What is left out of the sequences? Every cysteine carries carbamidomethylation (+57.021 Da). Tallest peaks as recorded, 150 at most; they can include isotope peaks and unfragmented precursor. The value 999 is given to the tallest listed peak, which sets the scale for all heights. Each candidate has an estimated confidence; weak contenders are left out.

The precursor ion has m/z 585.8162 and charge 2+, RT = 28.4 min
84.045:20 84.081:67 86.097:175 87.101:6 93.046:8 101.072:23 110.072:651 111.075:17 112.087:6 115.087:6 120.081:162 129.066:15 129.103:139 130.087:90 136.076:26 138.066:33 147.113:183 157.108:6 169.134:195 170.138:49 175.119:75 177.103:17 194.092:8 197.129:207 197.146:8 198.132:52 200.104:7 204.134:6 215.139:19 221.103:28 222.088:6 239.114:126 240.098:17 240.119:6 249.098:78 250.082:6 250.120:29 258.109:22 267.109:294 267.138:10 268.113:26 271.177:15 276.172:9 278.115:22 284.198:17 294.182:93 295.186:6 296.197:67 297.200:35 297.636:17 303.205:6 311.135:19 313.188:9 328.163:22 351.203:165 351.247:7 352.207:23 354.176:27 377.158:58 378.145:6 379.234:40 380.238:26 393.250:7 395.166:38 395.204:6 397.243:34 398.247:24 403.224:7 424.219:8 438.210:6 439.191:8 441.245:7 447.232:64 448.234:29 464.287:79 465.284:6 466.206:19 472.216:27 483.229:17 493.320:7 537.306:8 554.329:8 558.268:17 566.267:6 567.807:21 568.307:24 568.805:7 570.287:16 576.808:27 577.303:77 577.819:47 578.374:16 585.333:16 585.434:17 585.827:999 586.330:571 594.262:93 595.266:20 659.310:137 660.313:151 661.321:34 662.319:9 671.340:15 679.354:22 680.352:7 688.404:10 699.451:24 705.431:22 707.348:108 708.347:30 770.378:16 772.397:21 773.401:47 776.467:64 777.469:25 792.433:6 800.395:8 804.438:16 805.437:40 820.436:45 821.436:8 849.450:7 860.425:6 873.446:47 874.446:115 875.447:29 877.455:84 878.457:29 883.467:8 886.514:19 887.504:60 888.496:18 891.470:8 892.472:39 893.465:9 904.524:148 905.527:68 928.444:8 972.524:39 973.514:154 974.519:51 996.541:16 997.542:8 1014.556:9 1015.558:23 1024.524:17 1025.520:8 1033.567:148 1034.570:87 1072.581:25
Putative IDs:
  HEQAQLLGFK (0.99)
Modified residues: none | Calculated monoisotopic mass: 1169.6193 Da | Cleavages seen: 9 of 9 | Source protein: oligopeptidase A (prlC, A0A6L9JNL0) | Location: 267-276 | Protein's organism: Photorhabdus laumondii | Residues the ladder does not order: none
Fragment assignments:
ion	m/z
y1	147.113
y2	294.182
y3	351.203
y4	464.287
y6	705.431
y7	776.467
y8	904.524
y9	1033.567
b2	267.109
b3	395.166
b4	466.206
b5	594.262
b5 2+	297.636
b6	707.348
b6 2+	354.176
b7	820.436
b8	877.455
b9	1024.524
y1-H2O	129.103
y1-NH3	130.087
y2-H2O	276.172
y6-NH3	688.404
y8-NH3	887.504
y9-H2O	1015.558
b2-H2O	249.098
b3-H2O	377.158
b3-NH3	378.145
b8-NH3	860.425
a2	239.114
a4	438.210
a5	566.267
a6	679.354
a7	792.433
a8	849.450
a9	996.541
parent-H2O 2+	576.808
parent-NH3 2+	577.303
parent 2+	585.827
internal QA	200.104
internal EQ-H2O	240.098
internal EQ	258.109
internal LLG	284.198
internal AQL	313.188
internal QAQ	328.163
internal QAQL	441.245
imm(E-H2O)	84.045
imm(K-NH3)	84.081
imm(L/I)	86.097
imm(Q)	101.072
imm(H)	110.072
imm(F)	120.081
imm(L/I) isotope	87.101
imm(H) isotope	111.075
a2 isotope	240.119
b2 isotope	268.113
y2 isotope	295.186
y3 isotope	352.207
y4 isotope	465.284
parent 2+ isotope	586.330
b5 isotope	595.266
a6 isotope	680.352
b6 isotope	708.347
y7 isotope	777.469
b7 isotope	821.436
b8 isotope	878.457
y8-NH3 isotope	888.496
y8 isotope	905.527
a9 isotope	997.542
b9 isotope	1025.520
y9 isotope	1034.570
Probably mixed in: EIQEIYYGR, 2+, precursor 585.79. Ions: y1 175.119, y3 395.204, y4 558.268, y6 800.395, y7 928.444

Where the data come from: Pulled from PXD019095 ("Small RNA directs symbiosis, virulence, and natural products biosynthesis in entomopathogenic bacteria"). The sample material stems from Photorhabdus laumondii. The proteins had been digested by trypsin. The spectra were recorded on Q Exactive.